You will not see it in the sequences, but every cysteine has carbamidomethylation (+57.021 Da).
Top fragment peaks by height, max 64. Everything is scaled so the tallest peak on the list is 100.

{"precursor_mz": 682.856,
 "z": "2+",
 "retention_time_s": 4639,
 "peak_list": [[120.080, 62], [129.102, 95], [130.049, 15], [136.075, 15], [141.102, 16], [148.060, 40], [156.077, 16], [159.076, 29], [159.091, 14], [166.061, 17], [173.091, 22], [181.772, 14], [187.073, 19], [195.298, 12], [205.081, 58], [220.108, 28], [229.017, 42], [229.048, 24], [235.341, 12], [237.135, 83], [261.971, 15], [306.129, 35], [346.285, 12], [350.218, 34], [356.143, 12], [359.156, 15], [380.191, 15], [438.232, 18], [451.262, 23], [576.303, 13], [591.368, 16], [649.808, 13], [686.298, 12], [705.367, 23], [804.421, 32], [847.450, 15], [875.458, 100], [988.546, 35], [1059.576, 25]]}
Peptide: KTVDNFVALATGE
How sure: 0.99
Alternatives: none close
Theoretical neutral mass: 1363.6983 Da | Backbone bonds with an ion: 6 of 12 | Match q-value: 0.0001 | From protein: Peptidyl-prolyl cis-trans isomerase B (PPIB, P23284) | Residues: 71-83 | Taxon: Homo sapiens | Residues the ladder does not order: K1-V7
Fragment annotation: {"875.458": "b8", "120.080": "immonium F", "205.081": "y2", "148.060": "y1", "306.129": "y3", "988.546": "b9", "804.421": "b7", "159.076": "internal TG", "1059.576": "b10", "173.091": "internal AT", "187.073": "y2-H2O", "438.232": "b8++", "359.156": "y4-H2O", "130.049": "y1-H2O"}

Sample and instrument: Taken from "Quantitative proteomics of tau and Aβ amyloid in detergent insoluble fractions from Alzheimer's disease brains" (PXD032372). The analysed material came from Homo sapiens. Sample details: material: frontal cortex; clinical group: Alzheimer's disease. The protein sample was treated with Lys-N for digestion. Mass spectrometer Orbitrap Eclipse, fragmentation HCD.